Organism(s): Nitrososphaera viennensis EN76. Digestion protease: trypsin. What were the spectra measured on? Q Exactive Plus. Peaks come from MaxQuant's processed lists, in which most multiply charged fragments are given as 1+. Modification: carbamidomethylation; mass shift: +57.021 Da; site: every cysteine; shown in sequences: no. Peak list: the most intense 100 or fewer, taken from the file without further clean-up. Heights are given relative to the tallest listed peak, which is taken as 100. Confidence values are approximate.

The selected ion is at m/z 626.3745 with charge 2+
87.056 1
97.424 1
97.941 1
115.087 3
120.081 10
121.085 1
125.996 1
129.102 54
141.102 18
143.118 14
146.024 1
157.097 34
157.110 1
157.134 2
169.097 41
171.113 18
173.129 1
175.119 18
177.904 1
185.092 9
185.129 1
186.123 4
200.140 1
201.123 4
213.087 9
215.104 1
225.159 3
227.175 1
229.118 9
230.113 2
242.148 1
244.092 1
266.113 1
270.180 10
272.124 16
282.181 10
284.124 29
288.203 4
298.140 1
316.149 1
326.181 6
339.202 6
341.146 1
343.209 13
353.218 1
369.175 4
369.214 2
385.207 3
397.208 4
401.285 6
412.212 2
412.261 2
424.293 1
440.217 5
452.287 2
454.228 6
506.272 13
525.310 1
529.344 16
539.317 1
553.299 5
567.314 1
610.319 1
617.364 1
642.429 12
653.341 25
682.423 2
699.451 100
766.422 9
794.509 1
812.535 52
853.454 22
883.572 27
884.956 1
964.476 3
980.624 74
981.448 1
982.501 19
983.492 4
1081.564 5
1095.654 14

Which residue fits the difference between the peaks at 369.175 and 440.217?
A difference of 71.042 is observed; it matches alanine (A), residue mass 71.037.

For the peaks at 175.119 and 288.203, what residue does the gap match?
Gap: 113.084 | Match: leucine or isoleucine (L/I) | Residue mass: 113.084

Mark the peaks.
175.119 → y1+ +R
288.203 → y2+ +L
401.285 → y3+ +L
529.344 → y4+ +Q
642.429 → y5+ +I
699.451 → y6+ +G
812.535 → y7+ +L
883.572 → y8+ +A
980.624 → y9+ +P
1095.654 → y10+ +D
157.097 → b2+ +GV
272.124 → b3+ +D
369.175 → b4+ +P
440.217 → b5+ +A
553.299 → b6+ +L
610.319 → b7+ +G
157.110 → y1-H2O+
682.423 → y6-NH3+
129.102 → a2+
617.364 → precursor-H2O++
141.102 → internal PA-CO
143.118 → internal LG-CO
157.134 → internal AL-CO
169.097 → internal PA
171.113 → internal LG
185.092 → internal DP-CO
185.129 → internal AL
213.087 → internal DP
215.104 → internal VD
227.175 → internal LL
242.148 → internal IQ
282.181 → internal PAL
284.124 → internal DPA
339.202 → internal PALG
397.208 → internal DPAL
452.287 → internal PALGI

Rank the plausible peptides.
GVDPALGIQLLR
Probability correct: 0.99
Runners-up: -